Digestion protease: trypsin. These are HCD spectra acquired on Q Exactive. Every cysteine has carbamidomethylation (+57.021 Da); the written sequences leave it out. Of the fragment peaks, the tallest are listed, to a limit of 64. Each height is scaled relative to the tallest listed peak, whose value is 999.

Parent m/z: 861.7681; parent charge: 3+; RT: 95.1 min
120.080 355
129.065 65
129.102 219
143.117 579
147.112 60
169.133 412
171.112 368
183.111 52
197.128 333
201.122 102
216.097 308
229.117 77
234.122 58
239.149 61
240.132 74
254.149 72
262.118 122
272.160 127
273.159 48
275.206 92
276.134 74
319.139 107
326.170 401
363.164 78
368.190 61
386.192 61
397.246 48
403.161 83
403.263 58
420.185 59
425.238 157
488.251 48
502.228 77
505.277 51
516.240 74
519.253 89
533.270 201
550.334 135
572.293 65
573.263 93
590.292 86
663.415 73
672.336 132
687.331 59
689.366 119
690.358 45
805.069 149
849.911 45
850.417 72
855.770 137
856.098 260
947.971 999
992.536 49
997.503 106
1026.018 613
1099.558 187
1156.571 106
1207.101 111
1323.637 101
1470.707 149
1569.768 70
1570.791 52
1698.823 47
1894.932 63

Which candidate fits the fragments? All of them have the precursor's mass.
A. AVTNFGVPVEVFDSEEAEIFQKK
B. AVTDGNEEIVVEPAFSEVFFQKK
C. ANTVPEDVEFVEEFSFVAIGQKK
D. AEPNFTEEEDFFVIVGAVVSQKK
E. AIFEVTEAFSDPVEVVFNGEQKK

A = AVTNFGVPVEVFDSEEAEIFQKK. Matched b and y ions by option: 23 for A, 8 for B, 4 for C, 3 for D and 3 for E.

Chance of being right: 99%
Annotation:
y(16)++: 947.971
y(18)++: 1026.018
a(2)+: 143.117
internal VP-CO: 169.133
internal PVE: 326.170
b(2)+: 171.112
immonium F: 120.080
internal VP: 197.128
internal TN: 216.097
p-NH3+++: 856.098
y(1)-H2O+: 129.102
b(5)+: 533.270
y(19)++: 1099.558
internal VPVE: 425.238
y(12)+: 1470.707
y(21)+++: 805.069
p-H2O+++: 855.770
y(4)+: 550.334
b(7)-NH3+: 672.336
b(3)+: 272.160
internal NF: 262.118
b(7)+: 689.366
y(21)++: 1207.101
internal NFG: 319.139
y(20)++: 1156.571
y(17)++: 997.503
internal VT: 201.122
y(11)+: 1323.637
b(6)-NH3+: 573.263
y(2)+: 275.206
b(6)+: 590.292
internal TNF: 363.164
internal VE: 229.117
b(5)-NH3+: 516.240
internal FQ: 276.134
y(5)+: 663.415
b(3)-H2O+: 254.149
y(14)++ iso1: 850.417
y(13)+: 1569.768
y(16)+: 1894.932
b(4)-H2O+: 368.190
y(1)+: 147.112
internal PVEVFD: 687.331
internal TNFG: 420.185
y(3)+: 403.263
internal NF-CO: 234.122
internal VT-H2O: 183.111
a(5)+: 505.277
y(8)+: 992.536
y(14)+: 1698.823
y(14)++: 849.911